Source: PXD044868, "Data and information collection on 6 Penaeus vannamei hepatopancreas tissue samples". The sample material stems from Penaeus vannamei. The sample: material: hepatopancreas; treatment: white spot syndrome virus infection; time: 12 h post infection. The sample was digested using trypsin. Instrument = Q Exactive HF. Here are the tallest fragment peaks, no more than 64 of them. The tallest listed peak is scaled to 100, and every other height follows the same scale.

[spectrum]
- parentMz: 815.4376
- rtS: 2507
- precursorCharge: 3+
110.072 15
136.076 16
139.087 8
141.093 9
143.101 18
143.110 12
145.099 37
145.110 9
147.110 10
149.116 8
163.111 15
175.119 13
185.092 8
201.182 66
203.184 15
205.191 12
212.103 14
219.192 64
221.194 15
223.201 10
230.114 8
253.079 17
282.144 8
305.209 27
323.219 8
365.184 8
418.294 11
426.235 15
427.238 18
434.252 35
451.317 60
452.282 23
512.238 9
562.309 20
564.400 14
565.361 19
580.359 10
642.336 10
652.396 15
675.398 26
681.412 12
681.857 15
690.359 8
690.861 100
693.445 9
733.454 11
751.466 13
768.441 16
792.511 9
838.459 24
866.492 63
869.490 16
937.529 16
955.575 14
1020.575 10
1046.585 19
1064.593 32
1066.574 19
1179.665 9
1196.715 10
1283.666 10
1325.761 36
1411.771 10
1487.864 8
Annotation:
* 451.317 = y1
* 580.359 = y2
* 681.412 = y3
* 768.441 = y4
* 869.490 = y5
* 1283.666 = y9
* 642.336 = y9(2+)
* 690.861 = y10(2+)
* 452.282 = b1
* 565.361 = b2
* 652.396 = b3
* 751.466 = b4
* 866.492 = b5
* 1064.593 = b7
* 681.857 = y10-H2O(2+)
* 733.454 = b4-H2O
* 1046.585 = b7-H2O
* 282.144 = internal PPS
* 512.238 = internal PPSTE
Best candidate: [+304.2054]-FLSVDPTPPSTETSTEK[+304.2054]
Confidence: high, 99%
PTMs: an iTRAQ 8-plex tag on the N-terminus and an iTRAQ 8-plex tag on K17
Precursor mass error: -1.4 ppm
Explained intensity: 38%
Bond coverage: 12 of 16
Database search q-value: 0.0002
Observed mass: 2443.291 Da
Order taken from the database: P6-T7, P9-E12
Likely interfering peptide: [+304.2054]-EQLYVELK[+304.2054] (2+), giving y2 564.400, b3 675.398, y3 693.445, y4 792.511, b4 838.459, b5 937.529, y5 955.575, b6 1066.574, y7 1196.715